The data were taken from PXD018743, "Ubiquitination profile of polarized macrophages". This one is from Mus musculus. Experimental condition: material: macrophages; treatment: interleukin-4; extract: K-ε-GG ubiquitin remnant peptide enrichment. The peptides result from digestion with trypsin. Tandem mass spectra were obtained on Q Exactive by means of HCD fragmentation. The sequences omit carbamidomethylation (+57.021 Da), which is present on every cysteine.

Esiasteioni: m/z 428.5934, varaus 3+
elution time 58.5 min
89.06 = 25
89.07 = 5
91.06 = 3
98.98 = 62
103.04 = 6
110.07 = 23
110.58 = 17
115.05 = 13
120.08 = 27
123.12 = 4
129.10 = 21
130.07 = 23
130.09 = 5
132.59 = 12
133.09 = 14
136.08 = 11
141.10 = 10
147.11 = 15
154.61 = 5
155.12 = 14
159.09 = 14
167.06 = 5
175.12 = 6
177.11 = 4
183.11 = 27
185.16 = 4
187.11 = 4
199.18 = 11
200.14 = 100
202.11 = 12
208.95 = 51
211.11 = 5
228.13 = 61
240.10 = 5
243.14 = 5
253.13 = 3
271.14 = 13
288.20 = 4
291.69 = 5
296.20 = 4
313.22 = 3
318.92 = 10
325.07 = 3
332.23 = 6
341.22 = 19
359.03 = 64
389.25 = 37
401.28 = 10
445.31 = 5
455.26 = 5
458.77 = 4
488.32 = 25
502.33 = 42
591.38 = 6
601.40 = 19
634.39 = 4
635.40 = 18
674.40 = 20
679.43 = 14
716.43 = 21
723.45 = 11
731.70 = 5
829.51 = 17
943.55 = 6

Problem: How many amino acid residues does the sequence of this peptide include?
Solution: 10 residues long.

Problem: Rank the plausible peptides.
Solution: NLLNLDVIK[+114.0429]K
Assignment confidence: 0.99

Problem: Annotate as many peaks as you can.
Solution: 147.11 y1, 389.25 y2, 502.33 y3, 601.40 y4, 716.43 y5, 829.51 y6, 943.55 y7, 228.13 b2, 341.22 b3, 455.26 b4, 129.10 y1-H2O, 130.09 y1-NH3, 211.11 b2-NH3, 200.14 a2, 313.22 a3

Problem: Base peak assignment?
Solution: The peak at m/z 200.14 is the ion a2, which here means the first 2 residues (NL), charge 1+, minus CO.